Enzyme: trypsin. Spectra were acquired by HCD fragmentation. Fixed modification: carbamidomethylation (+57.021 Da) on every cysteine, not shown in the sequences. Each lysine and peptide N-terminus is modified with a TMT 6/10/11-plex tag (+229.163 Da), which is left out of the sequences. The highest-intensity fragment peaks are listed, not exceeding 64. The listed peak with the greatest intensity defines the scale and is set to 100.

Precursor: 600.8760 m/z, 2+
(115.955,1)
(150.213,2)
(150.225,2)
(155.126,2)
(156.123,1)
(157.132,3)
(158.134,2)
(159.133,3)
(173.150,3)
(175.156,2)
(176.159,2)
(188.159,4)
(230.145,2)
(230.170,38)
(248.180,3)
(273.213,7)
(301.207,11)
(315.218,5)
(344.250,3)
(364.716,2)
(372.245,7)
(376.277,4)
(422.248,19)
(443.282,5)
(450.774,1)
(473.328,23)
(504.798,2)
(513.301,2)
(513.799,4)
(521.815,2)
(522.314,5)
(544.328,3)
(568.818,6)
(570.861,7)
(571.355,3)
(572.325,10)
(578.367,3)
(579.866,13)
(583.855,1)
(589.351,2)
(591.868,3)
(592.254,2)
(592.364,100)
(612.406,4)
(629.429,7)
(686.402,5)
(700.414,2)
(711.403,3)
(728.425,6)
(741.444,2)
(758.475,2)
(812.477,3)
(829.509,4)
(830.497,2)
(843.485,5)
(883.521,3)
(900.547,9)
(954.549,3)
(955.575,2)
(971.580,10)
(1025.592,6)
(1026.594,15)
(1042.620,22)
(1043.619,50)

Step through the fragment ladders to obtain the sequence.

The neutral mass is 1199.737 Da for the 2+ precursor at m/z 600.8760.

Stepping through the y ions from the C-terminus, beginning from water plus a proton (19.018):
y1 376.277: +357.259 = K(+229.16)
y2 473.328: +97.051 = P
y3 629.429: +156.101 = R
y4 758.475: +129.046 = E
y5 829.509: +71.034 = A
y6 900.547: +71.038 = A
How far from the last y ion to MH+? 300.20 = A with the terminal +229.16

From the N-terminus, the b series, with one proton (1.007) as its origin:
b1 301.207: +300.200 = A with the terminal +229.16
b2 372.245: +71.038 = A
b3 443.282: +71.037 = A
b4 572.325: +129.043 = E
b5 728.425: +156.100 = R
Subtracting water and the last b ion from MH+: 454.31 = a gap that fits K(+229.16) + P (order open)

Matched peptide: AAAERPK. Calculated mass: 1199.739 Da.

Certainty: secure
Peak labels: 592.364 is p-NH3²⁺ | 230.170 is whole tag | 473.328 is y2 | 301.207 is b1 | 572.325 is b4 | 900.547 is y6 | 273.213 is a1 | 372.245 is b2 | 629.429 is y3 | 728.425 is b5 | 443.282 is b3 | 829.509 is y5 | 376.277 is y1 | 612.406 is y3-NH3 | 883.521 is y6-NH3 | 711.403 is b5-NH3 | 591.868 is p-H2O²⁺ | 544.328 is a4 | 812.477 is y5-NH3 | 344.250 is a2 | 741.444 is y4-NH3 | 364.716 is b5²⁺ | 758.475 is y4 | 450.774 is y6²⁺